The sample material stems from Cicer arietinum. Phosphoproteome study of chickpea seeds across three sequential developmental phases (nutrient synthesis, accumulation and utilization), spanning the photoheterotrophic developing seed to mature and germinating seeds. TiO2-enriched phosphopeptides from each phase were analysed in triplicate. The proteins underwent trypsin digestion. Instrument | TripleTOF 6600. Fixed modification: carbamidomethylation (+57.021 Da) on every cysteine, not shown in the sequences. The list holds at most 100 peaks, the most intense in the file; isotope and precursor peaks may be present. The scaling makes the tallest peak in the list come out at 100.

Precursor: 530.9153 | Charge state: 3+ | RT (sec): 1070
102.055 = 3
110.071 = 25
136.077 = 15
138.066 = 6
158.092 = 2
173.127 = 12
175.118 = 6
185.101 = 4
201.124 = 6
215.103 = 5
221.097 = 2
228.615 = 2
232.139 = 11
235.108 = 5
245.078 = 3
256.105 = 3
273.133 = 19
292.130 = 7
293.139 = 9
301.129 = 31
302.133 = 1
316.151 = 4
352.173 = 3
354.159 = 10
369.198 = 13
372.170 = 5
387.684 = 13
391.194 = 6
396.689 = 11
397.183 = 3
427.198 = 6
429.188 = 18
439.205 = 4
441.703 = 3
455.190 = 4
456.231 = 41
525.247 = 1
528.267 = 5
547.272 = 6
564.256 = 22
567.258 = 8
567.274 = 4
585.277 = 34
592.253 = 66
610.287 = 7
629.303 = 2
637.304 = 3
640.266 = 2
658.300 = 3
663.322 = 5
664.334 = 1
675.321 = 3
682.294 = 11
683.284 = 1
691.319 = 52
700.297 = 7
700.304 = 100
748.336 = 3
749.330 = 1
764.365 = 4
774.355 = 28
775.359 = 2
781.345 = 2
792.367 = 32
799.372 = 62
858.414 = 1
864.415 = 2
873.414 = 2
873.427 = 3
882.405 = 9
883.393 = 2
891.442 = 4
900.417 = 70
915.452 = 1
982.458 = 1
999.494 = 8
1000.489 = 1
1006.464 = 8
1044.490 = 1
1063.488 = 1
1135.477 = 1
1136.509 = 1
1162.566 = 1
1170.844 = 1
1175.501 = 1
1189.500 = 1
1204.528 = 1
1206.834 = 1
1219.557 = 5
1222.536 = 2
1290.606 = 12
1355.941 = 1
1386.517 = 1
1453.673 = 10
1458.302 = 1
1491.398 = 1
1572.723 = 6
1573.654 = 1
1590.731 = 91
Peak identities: y1 +R (175.118) | y2 +G (232.139) | y3 +H (369.198) | y3++ (185.101) | y4 +S (456.231) | y4++ (228.615) | y5 +E (585.277) | y5++ (293.139) | y6 +D (700.304) | y7 +V (799.372) | y8 +T (900.417) | y9 +V (999.494) | y10 +Y (1162.566) | y11 +G (1219.557) | y11++ (610.287) | y12 +A (1290.606) | y13 +Y (1453.673) | b2 +HY (301.129) | b3 +A (372.170) | b4 +G (429.188) | b5 +Y (592.253) | b6 +V (691.319) | b7 +T (792.367) | b7++ (396.689) | b8 +V (891.442) | b9 +D (1006.464) | b11 +ES (1222.536) | y1-NH3 (158.092) | y3-NH3 (352.173) | y4-NH3 (439.205) | y5-H2O (567.258) | y6-H2O (682.294) | y6-NH3 (683.284) | y7-H2O (781.345) | y8-H2O (882.405) | y8-NH3 (883.393) | y8-H2O++ (441.703) | y9-NH3 (982.458) | y12-NH3++ (637.304) | b3-H2O (354.159) | b7-H2O (774.355) | b7-H2O++ (387.684) | b8-H2O (873.427) | b11-H2O (1204.528) | a2 (273.133) | a5 (564.256) | a6 (663.322) | prec-NH3+++ (525.247) | prec (1590.731) | internal-VT-CO (173.127) | internal-VT (201.124) | internal-VD (215.103) | internal-YA (235.108) | internal-DE (245.078) | internal-YAG (292.130) | internal-TVD (316.151) | internal-YAGY (455.190) | immonium E (102.055) | immonium H (110.071) | immonium Y (136.077) | b2 13C (302.133) | b7-H2O 13C (775.359) | y9 13C (1000.489)
Rank 1: HYAGYVTVDESHGR 0.99
Modified residues: none | Theoretical neutral mass: 1589.7223 Da | Matched intensity: 91% | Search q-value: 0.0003 | Measured neutral mass: 1589.724 Da | Order not fixed by the main ion series: none